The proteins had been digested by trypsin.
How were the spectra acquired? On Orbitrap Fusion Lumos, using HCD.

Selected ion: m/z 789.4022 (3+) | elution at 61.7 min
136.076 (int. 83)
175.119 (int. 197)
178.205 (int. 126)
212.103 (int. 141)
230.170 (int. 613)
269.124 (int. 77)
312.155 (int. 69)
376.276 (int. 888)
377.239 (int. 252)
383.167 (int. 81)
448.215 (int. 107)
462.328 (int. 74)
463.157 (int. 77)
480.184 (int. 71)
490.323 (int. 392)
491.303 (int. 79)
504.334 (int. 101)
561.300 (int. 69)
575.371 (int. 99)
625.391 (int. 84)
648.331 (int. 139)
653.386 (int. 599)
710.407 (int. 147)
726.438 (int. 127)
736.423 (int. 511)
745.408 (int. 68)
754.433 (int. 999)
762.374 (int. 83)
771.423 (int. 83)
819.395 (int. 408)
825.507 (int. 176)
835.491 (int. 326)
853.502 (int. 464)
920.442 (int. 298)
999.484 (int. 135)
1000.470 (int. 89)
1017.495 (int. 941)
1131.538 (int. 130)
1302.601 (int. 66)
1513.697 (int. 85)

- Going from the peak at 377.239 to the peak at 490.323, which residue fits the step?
  Here the gap is 113.084, a match for leucine or isoleucine (L/I) with its residue mass of 113.084.

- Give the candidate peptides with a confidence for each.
  [TMT6plex]-FLYTVPNGNNPTGNSLTGDR - secure

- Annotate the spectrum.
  [(175.119, "y1"), (448.215, "y4"), (561.300, "y5"), (648.331, "y6"), (762.374, "y7"), (819.395, "y8"), (920.442, "y9"), (1017.495, "y10"), (1131.538, "y11"), (1302.601, "y13"), (1513.697, "y15"), (377.239, "b1"), (490.323, "b2"), (653.386, "b3"), (754.433, "b4"), (853.502, "b5"), (999.484, "y10-H2O"), (1000.470, "y10-NH3"), (736.423, "b4-H2O"), (835.491, "b5-H2O"), (462.328, "a2"), (625.391, "a3"), (726.438, "a4"), (825.507, "a5"), (212.103, "internal-PN"), (269.124, "internal-PNG"), (383.167, "internal-PNGN"), (136.076, "imm Y"), (230.170, "intact tag")]

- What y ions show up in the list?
  y1, y4, y5, y6, y7, y8, y9, y10, y11, y13 and y15.

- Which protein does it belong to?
  Kynurenine/alpha-aminoadipate aminotransferase, mitochondrial (Aadat, Q9WVM8), residues 193 to 212.